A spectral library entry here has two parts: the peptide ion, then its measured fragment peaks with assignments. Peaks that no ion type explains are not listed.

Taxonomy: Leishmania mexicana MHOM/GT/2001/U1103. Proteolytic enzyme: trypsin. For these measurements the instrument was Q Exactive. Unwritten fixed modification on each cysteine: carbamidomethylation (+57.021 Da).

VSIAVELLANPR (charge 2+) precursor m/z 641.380
102.056	259	imm(E)
143.118	136	internal AV-CO
159.113	213	a2
171.113	256	internal AV
173.128	341	internal SI-CO
175.119	700	y1
185.128	206	internal IA
187.108	281	b2
201.124	466	internal SI
255.146	326	y2-NH3
272.169	761	y2
282.182	485	b3-H2O
300.192	283	b3
371.230	314	b4
386.215	191	y3
457.253	701	y4
570.341	509	y5
683.419	678	y6
812.463	948	y7
911.530	878	y8
982.569	999	y9
Estimated confidence: very high, 99%